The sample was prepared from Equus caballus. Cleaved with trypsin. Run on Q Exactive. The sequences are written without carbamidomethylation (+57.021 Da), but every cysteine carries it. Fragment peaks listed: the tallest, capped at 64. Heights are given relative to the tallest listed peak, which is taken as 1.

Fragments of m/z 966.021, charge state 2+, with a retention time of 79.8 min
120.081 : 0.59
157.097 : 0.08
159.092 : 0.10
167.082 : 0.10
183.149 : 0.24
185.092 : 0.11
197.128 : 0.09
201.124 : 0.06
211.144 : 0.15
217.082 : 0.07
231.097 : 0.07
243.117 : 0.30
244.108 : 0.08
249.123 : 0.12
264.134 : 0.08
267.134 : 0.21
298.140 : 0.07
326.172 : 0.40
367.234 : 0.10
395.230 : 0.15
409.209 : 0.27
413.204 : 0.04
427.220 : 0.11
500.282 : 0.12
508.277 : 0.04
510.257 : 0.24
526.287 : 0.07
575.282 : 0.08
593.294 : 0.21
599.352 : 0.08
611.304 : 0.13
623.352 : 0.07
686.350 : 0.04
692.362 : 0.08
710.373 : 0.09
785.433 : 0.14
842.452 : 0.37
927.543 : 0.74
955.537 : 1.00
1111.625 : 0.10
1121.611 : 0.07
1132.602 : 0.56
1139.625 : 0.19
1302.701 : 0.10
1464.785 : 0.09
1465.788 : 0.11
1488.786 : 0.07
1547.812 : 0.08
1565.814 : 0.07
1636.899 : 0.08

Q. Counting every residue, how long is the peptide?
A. Peptide length = 17 residues.

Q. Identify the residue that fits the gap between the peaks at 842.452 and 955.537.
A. The spacing comes out at 113.085. That corresponds to leucine or isoleucine (L/I), residue mass 113.084.

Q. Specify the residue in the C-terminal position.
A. It is threonine (T).

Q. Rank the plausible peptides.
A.
1. RITEVWGIPSPIDTVFT | 0.99

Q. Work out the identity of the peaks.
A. {"b8": 955.537, "a8": 927.543, "imm. F": 120.081, "int. PID": 326.172, "b7": 842.452, "int. PSPID": 510.257, "y2": 267.134, "b10": 1139.625, "int. IPSP": 395.230, "b6": 785.433, "int. PSPIDT": 611.304, "y2-18": 249.123, "b4": 500.282, "int. PIDT": 427.220, "b13+i": 1465.788, "a10": 1111.625, "imm. W": 159.092, "b13": 1464.785, "b5": 599.352, "b14-18": 1547.812, "b10-18": 1121.611, "int. PIDTV": 526.287, "int. SPID": 413.204}

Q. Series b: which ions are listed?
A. b4, b5, b6, b7, b8, b10 and b13.

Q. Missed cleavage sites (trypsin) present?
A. 1, C-terminal to R1.

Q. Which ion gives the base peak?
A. m/z 955.537, ion b8, the first 8 residues (RITEVWGI), charge 1+.